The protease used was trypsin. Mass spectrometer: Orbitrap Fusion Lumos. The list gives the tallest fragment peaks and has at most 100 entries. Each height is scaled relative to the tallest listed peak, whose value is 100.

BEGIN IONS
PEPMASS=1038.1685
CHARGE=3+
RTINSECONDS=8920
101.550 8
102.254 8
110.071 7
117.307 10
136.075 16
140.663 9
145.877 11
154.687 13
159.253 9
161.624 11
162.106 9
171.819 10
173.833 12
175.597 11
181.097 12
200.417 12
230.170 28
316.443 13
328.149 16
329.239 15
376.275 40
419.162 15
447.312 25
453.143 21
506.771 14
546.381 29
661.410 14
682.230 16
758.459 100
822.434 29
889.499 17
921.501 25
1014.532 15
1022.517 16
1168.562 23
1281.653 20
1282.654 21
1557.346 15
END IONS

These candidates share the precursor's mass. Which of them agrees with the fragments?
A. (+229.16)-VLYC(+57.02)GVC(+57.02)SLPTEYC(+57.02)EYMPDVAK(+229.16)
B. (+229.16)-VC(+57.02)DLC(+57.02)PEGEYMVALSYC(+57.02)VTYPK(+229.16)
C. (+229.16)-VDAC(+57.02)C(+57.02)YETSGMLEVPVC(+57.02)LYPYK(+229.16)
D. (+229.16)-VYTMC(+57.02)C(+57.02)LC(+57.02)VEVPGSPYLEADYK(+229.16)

Pick A, (+229.16)-VLYC(+57.02)GVC(+57.02)SLPTEYC(+57.02)EYMPDVAK(+229.16). Ion matches (b and y): 11 for A, 2 for B, 2 for C and 2 for D.

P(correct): 99%
Fragment ions: 376.275 = y1+, 447.312 = y2+, 546.381 = y3+, 661.410 = y4+, 758.459 = y5+, 889.499 = y6+, 329.239 = b1+, 822.434 = b5+, 921.501 = b6+, 1168.562 = b8+, 1281.653 = b9+, 328.149 = PTE internal, 453.143 = EYC(+57.02) internal, 136.075 = immonium Y, 230.170 = tag ion, 1282.654 = b9+ isotope